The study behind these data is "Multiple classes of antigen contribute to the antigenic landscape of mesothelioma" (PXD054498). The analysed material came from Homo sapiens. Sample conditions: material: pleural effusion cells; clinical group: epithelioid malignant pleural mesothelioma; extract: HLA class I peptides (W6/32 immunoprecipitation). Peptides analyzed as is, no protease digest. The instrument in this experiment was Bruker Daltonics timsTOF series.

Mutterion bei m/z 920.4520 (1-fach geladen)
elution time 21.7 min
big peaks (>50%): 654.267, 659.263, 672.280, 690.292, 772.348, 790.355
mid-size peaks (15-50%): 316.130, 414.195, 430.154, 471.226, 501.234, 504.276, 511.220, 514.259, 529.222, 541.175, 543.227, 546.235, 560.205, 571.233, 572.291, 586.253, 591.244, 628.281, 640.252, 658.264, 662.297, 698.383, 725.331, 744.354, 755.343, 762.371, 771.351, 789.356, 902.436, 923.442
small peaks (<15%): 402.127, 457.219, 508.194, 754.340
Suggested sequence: LEDSSGTVL (high)
Modified residues: none | Formula: C38H65N9O17 | Monoisotopic mass: 919.4498 Da | Mass error: -5.6 ppm | Explained intensity: 23% | Bond coverage: 2 of 8 | Observed mass: 919.445 Da | Residues whose order the peaks leave open: L1-T7
Fragment annotation:
672.280: b(7)-H2O
690.292: b(7)
771.351: b(8)-H2O
902.436: prec-H2O
789.356: b(8)
662.297: a(7)
571.233: b(6)-H2O